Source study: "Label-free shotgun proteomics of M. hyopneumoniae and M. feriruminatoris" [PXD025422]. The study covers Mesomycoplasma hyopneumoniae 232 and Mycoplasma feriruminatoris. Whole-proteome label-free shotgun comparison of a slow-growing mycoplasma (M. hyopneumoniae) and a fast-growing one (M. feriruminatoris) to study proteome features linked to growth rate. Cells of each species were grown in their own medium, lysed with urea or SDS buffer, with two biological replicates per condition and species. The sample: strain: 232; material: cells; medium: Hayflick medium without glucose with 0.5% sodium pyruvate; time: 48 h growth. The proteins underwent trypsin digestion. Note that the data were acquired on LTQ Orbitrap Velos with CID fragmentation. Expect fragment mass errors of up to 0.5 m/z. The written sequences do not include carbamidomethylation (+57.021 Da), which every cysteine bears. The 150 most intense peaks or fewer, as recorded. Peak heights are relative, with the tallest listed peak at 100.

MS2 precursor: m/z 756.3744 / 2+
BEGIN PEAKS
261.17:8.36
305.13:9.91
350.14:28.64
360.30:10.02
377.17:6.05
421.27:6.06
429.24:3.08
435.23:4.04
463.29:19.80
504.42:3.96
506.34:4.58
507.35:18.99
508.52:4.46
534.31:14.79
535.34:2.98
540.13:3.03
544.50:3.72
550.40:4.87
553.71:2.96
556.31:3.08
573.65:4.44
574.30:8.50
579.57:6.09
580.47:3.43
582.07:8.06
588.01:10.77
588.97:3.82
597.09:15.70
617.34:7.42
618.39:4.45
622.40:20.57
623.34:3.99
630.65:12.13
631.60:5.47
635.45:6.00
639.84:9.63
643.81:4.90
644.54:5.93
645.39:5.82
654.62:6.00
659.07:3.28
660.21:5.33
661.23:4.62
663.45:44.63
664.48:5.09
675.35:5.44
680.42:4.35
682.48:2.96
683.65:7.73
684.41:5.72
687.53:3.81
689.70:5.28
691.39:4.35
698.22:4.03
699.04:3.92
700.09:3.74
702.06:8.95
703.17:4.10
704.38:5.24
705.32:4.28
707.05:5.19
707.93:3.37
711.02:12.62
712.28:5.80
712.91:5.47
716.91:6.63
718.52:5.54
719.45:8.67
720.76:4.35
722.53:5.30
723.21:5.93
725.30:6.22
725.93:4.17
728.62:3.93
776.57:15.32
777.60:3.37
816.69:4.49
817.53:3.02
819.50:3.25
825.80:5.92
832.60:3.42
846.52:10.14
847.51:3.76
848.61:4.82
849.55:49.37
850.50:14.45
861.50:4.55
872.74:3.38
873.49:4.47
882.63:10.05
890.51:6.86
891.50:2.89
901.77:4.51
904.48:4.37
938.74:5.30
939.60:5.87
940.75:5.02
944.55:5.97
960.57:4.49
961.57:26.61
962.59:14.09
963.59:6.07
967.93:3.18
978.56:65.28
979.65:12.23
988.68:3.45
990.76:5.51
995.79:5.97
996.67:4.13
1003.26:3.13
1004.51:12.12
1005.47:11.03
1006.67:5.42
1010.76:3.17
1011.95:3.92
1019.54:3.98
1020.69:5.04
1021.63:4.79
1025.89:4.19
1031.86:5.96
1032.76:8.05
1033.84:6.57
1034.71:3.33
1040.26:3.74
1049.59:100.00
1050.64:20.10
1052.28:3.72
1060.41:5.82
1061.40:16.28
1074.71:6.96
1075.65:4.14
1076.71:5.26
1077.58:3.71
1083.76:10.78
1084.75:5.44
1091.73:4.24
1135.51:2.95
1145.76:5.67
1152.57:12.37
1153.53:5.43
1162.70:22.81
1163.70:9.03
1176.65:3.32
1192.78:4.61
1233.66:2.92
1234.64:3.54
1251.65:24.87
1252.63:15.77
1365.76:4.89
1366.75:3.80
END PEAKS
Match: DAYIAELNDFVNK
Chance of being right: 99%
PTMs: none
Chemical formula: C68H102N16O23
Mass error: +2.6 ppm
Share of listed intensity explained: 51%
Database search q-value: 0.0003
Species: Mesomycoplasma hyopneumoniae
Residues the ladder does not order: D1-Y3
Marked peaks: y2 at 261.17 | b3 at 350.14 | y3 at 360.30 | b4 at 463.29 | a5 at 506.34 | y4 at 507.35 | y4 iso1 at 508.52 | b5 at 534.31 | b5 iso1 at 535.34 | y10²⁺ at 582.07 | y5 at 622.40 | y5 iso1 at 623.34 | b6 or y11²⁺ at 663.45 | y6-NH3 at 719.45 | b7 at 776.57 | b7 iso1 at 777.60 | y7 at 849.55 | y7 iso1 at 850.50 | b8-NH3 at 873.49 | b8 at 890.51 | b8 iso1 at 891.50 | y8-H2O at 960.57 | y8-NH3 at 961.57 | y8-NH3 iso1 at 962.59 | y8 at 978.56 | y8 iso1 at 979.65 | y9 at 1049.59 | y9 iso1 at 1050.64 | b10 at 1152.57 | b10 iso1 at 1153.53 | y10 at 1162.70 | y10 iso1 at 1163.70 | b11-H2O at 1233.66 | b11-NH3 at 1234.64 | b11 at 1251.65 | b11 iso1 at 1252.63 | b12 at 1365.76 | b12 iso1 at 1366.75